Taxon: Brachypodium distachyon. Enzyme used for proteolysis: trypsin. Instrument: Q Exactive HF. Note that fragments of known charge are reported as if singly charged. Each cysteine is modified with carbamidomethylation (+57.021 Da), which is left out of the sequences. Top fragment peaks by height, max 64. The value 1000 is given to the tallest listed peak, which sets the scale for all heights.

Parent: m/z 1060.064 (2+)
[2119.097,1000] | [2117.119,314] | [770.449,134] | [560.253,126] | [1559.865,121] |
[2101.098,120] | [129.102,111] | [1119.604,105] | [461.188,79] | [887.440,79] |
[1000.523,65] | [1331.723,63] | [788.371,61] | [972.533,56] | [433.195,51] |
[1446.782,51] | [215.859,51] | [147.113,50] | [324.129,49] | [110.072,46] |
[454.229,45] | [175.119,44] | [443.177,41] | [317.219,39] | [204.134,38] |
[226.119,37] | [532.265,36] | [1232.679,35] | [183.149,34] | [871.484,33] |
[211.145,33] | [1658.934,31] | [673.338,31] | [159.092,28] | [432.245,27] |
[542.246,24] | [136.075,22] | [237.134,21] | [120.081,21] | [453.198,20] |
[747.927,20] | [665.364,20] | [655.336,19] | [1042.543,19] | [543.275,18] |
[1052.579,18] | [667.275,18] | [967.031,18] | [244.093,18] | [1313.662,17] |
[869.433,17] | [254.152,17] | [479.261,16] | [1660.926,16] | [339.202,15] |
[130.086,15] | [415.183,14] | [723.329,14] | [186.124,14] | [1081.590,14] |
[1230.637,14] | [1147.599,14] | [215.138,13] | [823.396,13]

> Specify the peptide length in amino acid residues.
A total of 19 residues.

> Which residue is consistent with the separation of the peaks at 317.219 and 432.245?
The residue mass of aspartate (D) is 115.027, which matches the gap of 115.026.

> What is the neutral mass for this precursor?
With 1.00728 as the proton mass, (m/z − 1.00728) × 2 = 2118.113 Da.

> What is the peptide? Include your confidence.
1. EGHHVLDVIFTTPIQDLGK: firm

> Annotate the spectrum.
770.449 = y7; 560.253 = b5; 1559.865 = y14; 129.102 = y1-H2O; 1119.604 = y10; 461.188 = b4; 887.440 = b8; 1000.523 = b9; 788.371 = b7; 972.533 = y9; 433.195 = a4; 1446.782 = y13; 147.113 = y1; 324.129 = b3; 110.072 = immonium H; 454.229 = internal PIQD; 443.177 = b4-H2O; 317.219 = y3; 204.134 = y2; 532.265 = a5; 1232.679 = y11; 871.484 = y8; 1658.934 = y15; 673.338 = b6; 432.245 = y4; 542.246 = b5-H2O; 120.081 = immonium F; 655.336 = b6-H2O; 543.275 = y5-NH3; 967.031 = y17++; 869.433 = b8-H2O; 339.202 = internal PIQ; 130.086 = y1-NH3; 186.124 = y2-H2O; 1230.637 = b11-H2O; 1147.599 = b10

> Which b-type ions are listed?
b3, b4, b5, b6, b7, b8, b9 and b10.